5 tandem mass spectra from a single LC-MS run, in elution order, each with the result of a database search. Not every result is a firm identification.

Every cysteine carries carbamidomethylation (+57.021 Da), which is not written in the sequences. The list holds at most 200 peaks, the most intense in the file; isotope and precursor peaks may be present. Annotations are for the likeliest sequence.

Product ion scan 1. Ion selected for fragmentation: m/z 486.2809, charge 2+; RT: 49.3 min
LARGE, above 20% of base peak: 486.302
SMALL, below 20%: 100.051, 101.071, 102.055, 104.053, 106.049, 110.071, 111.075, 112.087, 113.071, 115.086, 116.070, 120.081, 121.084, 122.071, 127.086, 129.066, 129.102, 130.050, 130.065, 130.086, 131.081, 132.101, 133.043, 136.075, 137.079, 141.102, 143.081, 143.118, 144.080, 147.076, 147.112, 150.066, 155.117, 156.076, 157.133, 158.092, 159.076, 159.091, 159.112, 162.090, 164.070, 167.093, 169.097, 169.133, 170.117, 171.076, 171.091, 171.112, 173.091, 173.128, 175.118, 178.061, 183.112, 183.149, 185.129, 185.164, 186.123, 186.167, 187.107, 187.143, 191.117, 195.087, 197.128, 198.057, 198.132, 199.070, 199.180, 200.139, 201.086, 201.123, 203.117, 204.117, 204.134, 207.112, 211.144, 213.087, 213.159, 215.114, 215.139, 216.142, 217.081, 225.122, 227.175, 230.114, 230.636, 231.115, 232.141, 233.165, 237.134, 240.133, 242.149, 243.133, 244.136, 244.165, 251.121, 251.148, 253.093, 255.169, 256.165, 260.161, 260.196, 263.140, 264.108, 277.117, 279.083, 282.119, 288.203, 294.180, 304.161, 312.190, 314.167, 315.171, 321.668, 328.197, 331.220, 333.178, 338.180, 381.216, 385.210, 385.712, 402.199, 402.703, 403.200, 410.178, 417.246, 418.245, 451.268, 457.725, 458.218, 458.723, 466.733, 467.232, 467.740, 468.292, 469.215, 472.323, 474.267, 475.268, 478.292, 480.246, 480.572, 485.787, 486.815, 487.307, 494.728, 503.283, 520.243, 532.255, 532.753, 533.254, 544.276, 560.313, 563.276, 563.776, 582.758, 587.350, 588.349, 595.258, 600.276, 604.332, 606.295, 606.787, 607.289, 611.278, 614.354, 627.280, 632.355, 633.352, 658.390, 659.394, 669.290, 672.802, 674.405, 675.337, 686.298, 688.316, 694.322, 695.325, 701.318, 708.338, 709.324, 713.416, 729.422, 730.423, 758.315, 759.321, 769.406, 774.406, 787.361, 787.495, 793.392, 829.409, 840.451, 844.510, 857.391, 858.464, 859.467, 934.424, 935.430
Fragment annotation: 175.118 (y1 +R), 304.161 (y2 +E), 417.246 (y3 +L), 474.267 (y4 +G), 587.350 (y5 +L), 294.180 (y5++), 658.390 (y6 +A), 729.422 (y7 +A), 858.464 (y8 +E), 243.133 (b2 +LE), 314.167 (b3 +A), 385.210 (b4 +A), 158.092 (y1-NH3), 840.451 (y8-H2O), 225.122 (b2-H2O), 215.139 (a2), 242.149 (ALG internal), 256.165 (AAL internal), 102.055 (imm(E)), 112.087 (imm(R-NH3)), 216.142 (a2 isotope), 244.136 (b2 isotope), 315.171 (b3 isotope), 475.268 (y4 isotope), 588.349 (y5 isotope), 659.394 (y6 isotope), 730.423 (y7 isotope), 859.467 (y8 isotope)
Possible sequences:
  LEAALGLER	99%
Modified residues: none
Calculated monoisotopic mass: 970.5447 Da
Precursor error: +2.6 ppm
Order not shown by the fragments: none

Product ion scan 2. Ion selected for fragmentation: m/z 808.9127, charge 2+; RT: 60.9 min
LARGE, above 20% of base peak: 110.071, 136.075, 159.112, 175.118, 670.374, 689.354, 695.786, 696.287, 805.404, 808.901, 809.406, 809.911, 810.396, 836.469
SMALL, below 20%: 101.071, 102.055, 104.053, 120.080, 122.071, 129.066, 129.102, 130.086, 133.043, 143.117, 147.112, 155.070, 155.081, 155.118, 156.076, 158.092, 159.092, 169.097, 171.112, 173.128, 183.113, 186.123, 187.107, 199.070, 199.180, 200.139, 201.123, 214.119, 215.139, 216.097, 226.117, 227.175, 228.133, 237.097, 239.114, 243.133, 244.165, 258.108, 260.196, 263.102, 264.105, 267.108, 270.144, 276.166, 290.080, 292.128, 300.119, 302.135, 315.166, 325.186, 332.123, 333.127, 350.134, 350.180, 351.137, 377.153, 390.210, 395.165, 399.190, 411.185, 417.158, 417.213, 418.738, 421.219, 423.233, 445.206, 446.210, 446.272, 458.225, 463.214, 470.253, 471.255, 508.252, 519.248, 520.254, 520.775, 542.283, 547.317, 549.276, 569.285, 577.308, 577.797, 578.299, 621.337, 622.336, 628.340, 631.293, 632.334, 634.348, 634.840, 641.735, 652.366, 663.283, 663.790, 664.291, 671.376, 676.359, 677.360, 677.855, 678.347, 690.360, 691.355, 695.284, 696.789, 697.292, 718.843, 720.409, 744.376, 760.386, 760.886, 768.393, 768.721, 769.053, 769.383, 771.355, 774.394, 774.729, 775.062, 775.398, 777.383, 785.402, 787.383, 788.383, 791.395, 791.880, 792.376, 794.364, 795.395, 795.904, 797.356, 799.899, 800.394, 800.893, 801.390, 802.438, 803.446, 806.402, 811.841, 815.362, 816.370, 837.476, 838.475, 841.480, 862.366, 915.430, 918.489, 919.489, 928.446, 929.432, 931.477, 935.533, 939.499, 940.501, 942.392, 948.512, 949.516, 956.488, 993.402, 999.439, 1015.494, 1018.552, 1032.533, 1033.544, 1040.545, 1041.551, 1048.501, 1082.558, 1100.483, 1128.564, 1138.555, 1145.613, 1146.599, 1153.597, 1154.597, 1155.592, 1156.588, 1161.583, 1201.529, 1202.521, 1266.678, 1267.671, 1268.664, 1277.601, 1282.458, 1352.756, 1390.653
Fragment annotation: 175.118 (y1 +R), 390.210 (y3 +QS), 519.248 (y4 +E), 632.334 (y5 +I), 689.354 (y6 +G), 802.438 (y7 +L), 939.499 (y8 +H), 470.253 (y8++), 1040.545 (y9 +T), 520.775 (y9++), 1154.597 (y10 +N), 577.797 (y10++), 634.348 (y11++ +I), 263.102 (b2 +(fo)-YA), 350.134 (b3 +S), 463.214 (b4 +I), 815.362 (b7 +NTH), 928.446 (b8 +L), 158.092 (y1-NH3), 785.402 (y7-NH3), 569.285 (y10-NH3++), 332.123 (b3-H2O), 445.206 (b4-H2O), 797.356 (b7-H2O), 799.899 (prec-H2O++), 800.394 (prec-NH3++), 808.901 (prec++), 315.166 (SIN internal), 458.225 (IEQS internal), 101.071 (imm(Q)), 102.055 (imm(E)), 110.071 (imm(H)), 136.075 (imm(Y)), 264.105 (b2 isotope), 333.127 (b3-H2O isotope), 351.137 (b3 isotope), 446.210 (b4-H2O isotope), 520.254 (y4 isotope), 578.299 (y10++ isotope), 690.360 (y6 isotope), 800.893 (prec-NH3++ isotope), 801.390 (prec-NH3++ 2nd isotope), 803.446 (y7 isotope), 816.370 (b7 isotope), 940.501 (y8 isotope), 1041.551 (y9 isotope), 1155.592 (y10 isotope), 1156.588 (y10 2nd isotope)
Possible sequences:
  (fo)-YASINTHLGIEQSR	85%
  another sequence or form	15%
Modified residues: formylation on the N-terminus
Calculated monoisotopic mass: 1615.7954 Da
Precursor error: +9.5 ppm
Order not shown by the fragments: Y1-A2, Q12-S13

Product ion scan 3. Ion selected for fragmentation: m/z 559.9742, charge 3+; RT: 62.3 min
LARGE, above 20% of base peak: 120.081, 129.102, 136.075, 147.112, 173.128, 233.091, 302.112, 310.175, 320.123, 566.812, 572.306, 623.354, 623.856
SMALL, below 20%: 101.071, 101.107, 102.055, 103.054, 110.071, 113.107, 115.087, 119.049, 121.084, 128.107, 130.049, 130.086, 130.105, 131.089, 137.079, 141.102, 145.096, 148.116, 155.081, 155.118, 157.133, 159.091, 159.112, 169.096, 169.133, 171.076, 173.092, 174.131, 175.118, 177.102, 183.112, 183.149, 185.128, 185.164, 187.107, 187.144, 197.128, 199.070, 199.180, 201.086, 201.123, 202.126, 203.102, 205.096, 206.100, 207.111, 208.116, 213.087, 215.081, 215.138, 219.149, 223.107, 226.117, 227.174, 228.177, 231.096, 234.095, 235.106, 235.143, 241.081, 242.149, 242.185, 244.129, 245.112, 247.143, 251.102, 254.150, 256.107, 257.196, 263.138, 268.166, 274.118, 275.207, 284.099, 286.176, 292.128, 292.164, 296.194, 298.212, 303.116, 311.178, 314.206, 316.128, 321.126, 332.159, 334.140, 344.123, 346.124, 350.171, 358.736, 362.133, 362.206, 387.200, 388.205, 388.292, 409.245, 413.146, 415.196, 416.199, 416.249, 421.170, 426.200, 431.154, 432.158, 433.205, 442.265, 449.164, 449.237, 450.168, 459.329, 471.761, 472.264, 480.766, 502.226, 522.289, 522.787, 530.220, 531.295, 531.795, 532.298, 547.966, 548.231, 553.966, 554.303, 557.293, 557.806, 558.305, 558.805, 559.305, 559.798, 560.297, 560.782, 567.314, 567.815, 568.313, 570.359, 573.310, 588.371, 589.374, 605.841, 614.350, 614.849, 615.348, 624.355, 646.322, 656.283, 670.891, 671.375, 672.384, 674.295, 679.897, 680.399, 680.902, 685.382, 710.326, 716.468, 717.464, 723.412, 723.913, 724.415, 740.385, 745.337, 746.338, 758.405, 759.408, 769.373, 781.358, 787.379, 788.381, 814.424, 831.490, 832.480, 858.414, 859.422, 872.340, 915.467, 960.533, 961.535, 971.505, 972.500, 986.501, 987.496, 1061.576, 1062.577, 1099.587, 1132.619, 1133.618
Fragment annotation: 147.112 (y1 +K), 275.207 (y2 +K), 388.292 (y3 +L), 459.329 (y4 +A), 588.371 (y5 +E), 716.468 (y6 +K), 358.736 (y6++), 831.490 (y7 +D), 416.249 (y7++), 960.533 (y8 +E), 480.766 (y8++), 1061.576 (y9 +T), 531.295 (y9++), 1132.619 (y10 +A), 566.812 (y10++), 623.354 (y11++ +L), 679.897 (y12++ +L), 723.412 (y13++ +S), 233.091 (b2 +(fo)-GF), 320.123 (b3 +S), 433.205 (b4 +L), 129.102 (y1-H2O), 130.086 (y1-NH3), 257.196 (y2-H2O), 570.359 (y5-H2O), 286.176 (y5-NH3++), 471.761 (y8-H2O++), 522.289 (y9-H2O++), 557.806 (y10-H2O++), 614.350 (y11-H2O++), 670.891 (y12-H2O++), 215.081 (b2-H2O), 302.112 (b3-H2O), 415.196 (b4-H2O), 205.096 (a2), 292.128 (a3), 553.966 (prec-H2O+++), 145.096 (AT-CO internal), 155.081 (AT-H2O internal), 157.133 (LA-CO internal), 173.092 (AT internal), 173.128 (SL-CO internal), 183.112 (SL-H2O internal), 185.128 (LA internal), 199.180 (LL-CO internal), 201.086 (EA internal), 201.123 (SL internal), 203.102 (TE-CO internal), 207.111 (FS-CO internal), 213.087 (TE-H2O internal), 227.174 (LL internal), 231.096 (TE internal), 235.106 (FS internal), 242.185 (LK internal), 244.129 (DK internal), 296.194 (SLL-H2O internal), 298.212 (LLA internal), 314.206 (SLL internal), 346.124 (TED internal), 442.265 (KEAL internal), 101.107 (imm(K)), 102.055 (imm(E)), 120.081 (imm(F)), 121.084 (imm(F) isotope), 130.105 (y1-H2O isotope), 131.089 (y1-NH3 isotope), 148.116 (y1 isotope), 174.131 (SL-CO internal isotope), 202.126 (SL internal isotope), 206.100 (a2 isotope), 228.177 (LL internal isotope), 234.095 (b2 isotope), 303.116 (b3-H2O isotope), 321.126 (b3 isotope), 416.199 (b4-H2O isotope), 472.264 (y8-H2O++ isotope), 522.787 (y9-H2O++ isotope), 531.795 (y9++ isotope), 532.298 (y9++ 2nd isotope), 554.303 (prec-H2O+++ isotope), 558.305 (y10-H2O++ isotope), 558.805 (y10-H2O++ 2nd isotope), 559.305 (y10-H2O++ 3rd isotope), 567.314 (y10++ isotope), 567.815 (y10++ 2nd isotope), 568.313 (y10++ 3rd isotope), 589.374 (y5 isotope), 614.849 (y11-H2O++ isotope), 615.348 (y11-H2O++ 2nd isotope), 623.856 (y11++ isotope), 624.355 (y11++ 2nd isotope), 680.399 (y12++ isotope), 680.902 (y12++ 2nd isotope), 723.913 (y13++ isotope), 724.415 (y13++ 2nd isotope), 961.535 (y8 isotope), 1062.577 (y9 isotope), 1133.618 (y10 isotope)
Possible sequences:
  (fo)-GFSLLATEDKEALKK	85%
  another sequence or form	15%
Modified residues: formylation on the N-terminus
Calculated monoisotopic mass: 1676.8985 Da
Precursor error: +1.4 ppm
Species: Homo sapiens
Order not shown by the fragments: G1-F2

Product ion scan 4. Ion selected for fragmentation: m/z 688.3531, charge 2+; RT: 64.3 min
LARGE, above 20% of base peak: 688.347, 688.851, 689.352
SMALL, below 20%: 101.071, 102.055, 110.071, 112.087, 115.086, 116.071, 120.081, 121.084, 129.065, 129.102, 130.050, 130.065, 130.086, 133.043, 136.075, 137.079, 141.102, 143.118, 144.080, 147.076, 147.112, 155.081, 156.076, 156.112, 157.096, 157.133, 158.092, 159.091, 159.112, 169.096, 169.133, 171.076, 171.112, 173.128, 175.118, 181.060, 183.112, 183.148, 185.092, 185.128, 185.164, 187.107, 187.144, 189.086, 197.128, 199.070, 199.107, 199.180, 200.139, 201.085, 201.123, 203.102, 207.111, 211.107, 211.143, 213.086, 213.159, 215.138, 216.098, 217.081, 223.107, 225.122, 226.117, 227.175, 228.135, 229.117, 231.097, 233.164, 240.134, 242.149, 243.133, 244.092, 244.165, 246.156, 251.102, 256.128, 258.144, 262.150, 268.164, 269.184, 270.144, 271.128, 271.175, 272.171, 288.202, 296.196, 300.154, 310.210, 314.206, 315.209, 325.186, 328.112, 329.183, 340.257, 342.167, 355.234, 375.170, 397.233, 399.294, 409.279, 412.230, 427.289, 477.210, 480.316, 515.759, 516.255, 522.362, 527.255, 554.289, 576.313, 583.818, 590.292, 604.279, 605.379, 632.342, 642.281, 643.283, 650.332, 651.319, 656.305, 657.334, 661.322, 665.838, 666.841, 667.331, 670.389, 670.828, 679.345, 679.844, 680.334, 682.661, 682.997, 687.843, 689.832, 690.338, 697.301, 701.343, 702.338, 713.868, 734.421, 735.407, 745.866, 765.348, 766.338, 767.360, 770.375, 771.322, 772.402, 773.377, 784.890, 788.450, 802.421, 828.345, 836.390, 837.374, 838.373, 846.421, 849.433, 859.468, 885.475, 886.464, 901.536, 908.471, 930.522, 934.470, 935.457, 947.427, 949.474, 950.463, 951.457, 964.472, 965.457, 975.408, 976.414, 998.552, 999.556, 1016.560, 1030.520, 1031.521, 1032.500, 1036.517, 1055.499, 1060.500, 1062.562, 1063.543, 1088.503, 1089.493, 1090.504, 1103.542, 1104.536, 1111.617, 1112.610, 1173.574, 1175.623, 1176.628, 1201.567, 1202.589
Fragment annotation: 175.118 (y1 +R), 288.202 (y2 +I), 605.379 (y5 +GFI), 734.421 (y6 +E), 849.433 (y7 +D), 964.472 (y8 +D), 256.128 (b2 +(fo)-NI), 412.230 (b3 +R), 527.255 (b4 +D), 642.281 (b5 +D), 771.322 (b6 +E), 828.345 (b7 +G), 975.408 (b8 +F), 1088.503 (b9 +I), 1201.567 (b10 +I), 158.092 (y1-NH3), 271.175 (y2-NH3), 947.427 (y8-NH3), 1103.542 (y9-NH3), 228.135 (a2), 1060.500 (a9), 679.345 (prec-H2O++), 688.347 (prec++), 102.055 (imm(E)), 112.087 (imm(R-NH3)), 120.081 (imm(F)), 121.084 (imm(F) isotope), 643.283 (b5 isotope), 679.844 (prec-H2O++ isotope), 688.851 (prec++ isotope), 689.352 (prec++ 2nd isotope), 976.414 (b8 isotope), 1104.536 (y9-NH3 isotope)
Possible sequences:
  (fo)-NIRDDEGFIIR	60%
  another sequence or form	40%

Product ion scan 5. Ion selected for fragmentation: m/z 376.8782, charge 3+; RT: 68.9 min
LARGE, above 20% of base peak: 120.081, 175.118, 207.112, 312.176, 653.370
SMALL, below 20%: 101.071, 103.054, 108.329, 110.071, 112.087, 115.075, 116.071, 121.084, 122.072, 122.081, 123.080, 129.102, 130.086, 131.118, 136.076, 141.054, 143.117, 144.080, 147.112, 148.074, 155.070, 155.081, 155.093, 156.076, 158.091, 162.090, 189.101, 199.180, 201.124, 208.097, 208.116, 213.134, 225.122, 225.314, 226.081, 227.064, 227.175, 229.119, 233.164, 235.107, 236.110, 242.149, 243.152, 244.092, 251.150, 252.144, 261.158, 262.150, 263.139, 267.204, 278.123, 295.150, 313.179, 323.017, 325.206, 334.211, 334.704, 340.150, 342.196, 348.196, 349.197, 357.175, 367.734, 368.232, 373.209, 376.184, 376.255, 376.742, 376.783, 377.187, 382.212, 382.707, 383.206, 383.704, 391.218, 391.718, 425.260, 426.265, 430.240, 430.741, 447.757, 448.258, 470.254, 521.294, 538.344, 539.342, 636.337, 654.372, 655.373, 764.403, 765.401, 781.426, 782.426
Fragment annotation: 175.118 (y1 +R), 312.176 (y2 +H), 425.260 (y3 +I), 213.134 (y3++), 538.344 (y4 +L), 653.370 (y5 +D), 781.426 (y6 +Q), 391.218 (y6++), 447.757 (y7++ +L), 521.294 (y8++ +F), 235.107 (b2 +SF), 158.091 (y1-NH3), 295.150 (y2-NH3), 764.403 (y6-NH3), 382.212 (y6-H2O++), 382.707 (y6-NH3++), 207.112 (a2), 199.180 (LI-CO internal), 201.124 (DL-CO internal), 227.175 (LI internal), 229.119 (DL internal), 233.164 (FL-CO internal), 242.149 (LQ internal), 244.092 (QD internal), 251.150 (IH internal), 261.158 (FL internal), 357.175 (LQD internal), 101.071 (imm(Q)), 110.071 (imm(H)), 112.087 (imm(R-NH3)), 120.081 (imm(F)), 121.084 (imm(F) isotope), 208.116 (a2 isotope), 236.110 (b2 isotope), 243.152 (LQ internal isotope), 313.179 (y2 isotope), 383.206 (y6-NH3++ isotope), 383.704 (y6-NH3++ 2nd isotope), 391.718 (y6++ isotope), 426.265 (y3 isotope), 448.258 (y7++ isotope), 539.342 (y4 isotope), 654.372 (y5 isotope), 655.373 (y5 2nd isotope), 765.401 (y6-NH3 isotope), 782.426 (y6 isotope)
Possible sequences:
  SFLQDLIHR	99%
Modified residues: none
Calculated monoisotopic mass: 1127.6087 Da
Precursor error: +3.6 ppm
Species: Homo sapiens
Order not shown by the fragments: none

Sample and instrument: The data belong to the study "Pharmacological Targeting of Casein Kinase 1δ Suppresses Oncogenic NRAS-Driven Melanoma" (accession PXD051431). organism=Homo sapiens. The study asks how oncogenic NRAS Q61 mutants are stabilised in melanoma and identifies CK1δ and the deubiquitinase USP46 as regulators. Tandem affinity purification coupled to mass spectrometry was used to find interactors of FLAG-S-tagged NRAS Q61R and USP46, compared with an empty vector control, in melanoma cells. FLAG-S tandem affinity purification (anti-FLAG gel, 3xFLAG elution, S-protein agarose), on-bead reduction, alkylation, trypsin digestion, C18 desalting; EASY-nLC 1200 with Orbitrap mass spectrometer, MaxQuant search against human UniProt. Sample details: material: cells; treatment: bait: FLAG-S-USP46; extract: tandem affinity purification (anti-FLAG then S-protein). The enzyme used for digestion was trypsin. How were the spectra acquired? On Q Exactive, using HCD.